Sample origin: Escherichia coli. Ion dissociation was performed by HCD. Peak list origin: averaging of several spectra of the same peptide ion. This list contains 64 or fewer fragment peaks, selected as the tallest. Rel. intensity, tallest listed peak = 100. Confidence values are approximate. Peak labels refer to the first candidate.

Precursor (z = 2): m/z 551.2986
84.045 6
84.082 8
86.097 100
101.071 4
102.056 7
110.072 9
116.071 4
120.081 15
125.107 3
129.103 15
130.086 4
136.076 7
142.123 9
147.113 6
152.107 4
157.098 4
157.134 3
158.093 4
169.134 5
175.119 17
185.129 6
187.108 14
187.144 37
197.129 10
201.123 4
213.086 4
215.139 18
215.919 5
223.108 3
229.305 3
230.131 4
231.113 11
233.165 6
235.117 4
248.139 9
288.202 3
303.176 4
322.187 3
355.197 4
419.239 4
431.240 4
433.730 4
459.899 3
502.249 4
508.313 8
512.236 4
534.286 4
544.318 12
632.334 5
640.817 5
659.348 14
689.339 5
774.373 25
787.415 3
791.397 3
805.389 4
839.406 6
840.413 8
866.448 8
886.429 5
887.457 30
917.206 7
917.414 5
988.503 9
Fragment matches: 175.119 is y1, 303.176 is y2, 431.240 is y3, 544.318 is y4, 659.348 is y5, 774.373 is y6, 887.457 is y7, 988.503 is y8, 215.139 is b2, 158.093 is y1-NH3, 197.129 is b2-H2O, 187.144 is a2, 84.045 is Q-NH3 immonium, 86.097 is L/I immonium, 101.071 is Q immonium
Sequence: LTLDDLQQR
Reliability: 99%
Not ruled out: none found
Elemental formula: C46H80N14O17
Calculated monoisotopic mass: 1100.5826 Da
Cleavages seen: 8 of 8